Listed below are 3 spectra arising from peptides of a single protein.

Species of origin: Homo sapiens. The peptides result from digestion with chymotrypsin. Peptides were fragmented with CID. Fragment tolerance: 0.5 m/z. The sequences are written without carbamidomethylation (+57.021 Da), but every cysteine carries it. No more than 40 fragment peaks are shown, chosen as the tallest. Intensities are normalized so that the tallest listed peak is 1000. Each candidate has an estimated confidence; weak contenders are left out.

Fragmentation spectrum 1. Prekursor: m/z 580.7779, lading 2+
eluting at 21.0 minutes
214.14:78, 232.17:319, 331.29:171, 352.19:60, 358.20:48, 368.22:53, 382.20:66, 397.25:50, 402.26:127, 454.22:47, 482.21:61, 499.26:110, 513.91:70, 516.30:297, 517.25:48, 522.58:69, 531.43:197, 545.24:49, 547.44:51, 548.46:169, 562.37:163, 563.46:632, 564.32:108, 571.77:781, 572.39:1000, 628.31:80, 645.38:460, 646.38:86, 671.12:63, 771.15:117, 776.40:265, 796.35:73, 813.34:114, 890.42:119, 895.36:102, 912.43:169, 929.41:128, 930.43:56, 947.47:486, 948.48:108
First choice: VNGNMENAVGR
ID confidence: 0.99
Alternatives: none
Fragment annotation: 232.17 is y2, 331.29 is y3, 368.22 is b4-NH3, 402.26 is y4, 499.26 is b5-NH3 or y5-NH3, 516.30 is y5 or b5, 531.43 is y10++, 571.77 is parent-H2O++, 645.38 is y6, 646.38 is y6 isotope, 776.40 is y7, 813.34 is b8-NH3, 890.42 is y8, 912.43 is b9-NH3, 929.41 is b9, 947.47 is y9, 948.48 is y9 isotope

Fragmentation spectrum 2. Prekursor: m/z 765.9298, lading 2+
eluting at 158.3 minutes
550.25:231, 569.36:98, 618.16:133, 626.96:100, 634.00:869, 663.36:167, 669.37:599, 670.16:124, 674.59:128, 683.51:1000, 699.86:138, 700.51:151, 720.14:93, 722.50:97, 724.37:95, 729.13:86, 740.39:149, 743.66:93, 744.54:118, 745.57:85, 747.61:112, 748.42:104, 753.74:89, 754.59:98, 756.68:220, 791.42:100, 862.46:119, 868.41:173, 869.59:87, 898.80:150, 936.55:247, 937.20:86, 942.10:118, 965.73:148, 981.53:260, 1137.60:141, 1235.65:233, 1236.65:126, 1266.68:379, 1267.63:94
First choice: VVEDLIAQIREVF
ID confidence: 0.99
Alternatives: none
Fragment annotation: 550.25 is y4, 634.00 is b11++, 663.36 is y5, 669.37 is b6, 683.51 is b12++, 740.39 is b7, 791.42 is y6, 862.46 is y7, 868.41 is b8, 869.59 is b8 isotope, 981.53 is b9, 1137.60 is b10, 1266.68 is b11, 1267.63 is b11 isotope

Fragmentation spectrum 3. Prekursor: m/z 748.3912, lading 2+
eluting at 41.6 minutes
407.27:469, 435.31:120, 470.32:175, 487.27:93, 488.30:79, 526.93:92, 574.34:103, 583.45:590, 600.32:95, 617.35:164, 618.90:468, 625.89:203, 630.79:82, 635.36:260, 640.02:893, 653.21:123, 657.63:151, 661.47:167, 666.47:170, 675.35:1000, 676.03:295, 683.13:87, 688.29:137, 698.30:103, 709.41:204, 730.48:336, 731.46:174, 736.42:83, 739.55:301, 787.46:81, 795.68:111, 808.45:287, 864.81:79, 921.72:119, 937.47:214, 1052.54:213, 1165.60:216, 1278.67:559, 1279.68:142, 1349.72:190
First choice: AGESKHVVEDLIAQ
ID confidence: 0.99
Alternatives: none
Fragment annotation: 526.93 is b10++, 583.45 is b11++, 640.02 is b12++, 675.35 is b13++ or y12-H2O++, 688.29 is y6, 709.41 is b7, 739.55 is parent-H2O++, 787.46 is y7, 808.45 is b8, 937.47 is b9, 1052.54 is b10, 1165.60 is b11, 1278.67 is b12, 1279.68 is b12 isotope, 1349.72 is b13

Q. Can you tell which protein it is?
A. Neprilysin (MME, P08473).

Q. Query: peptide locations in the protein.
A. VNGNMENAVGR (415-425), AGESKHVVEDLIAQ (433-446), VVEDLIAQIREVF (439-451).

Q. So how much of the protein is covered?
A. 30 of its 750 residues (4%).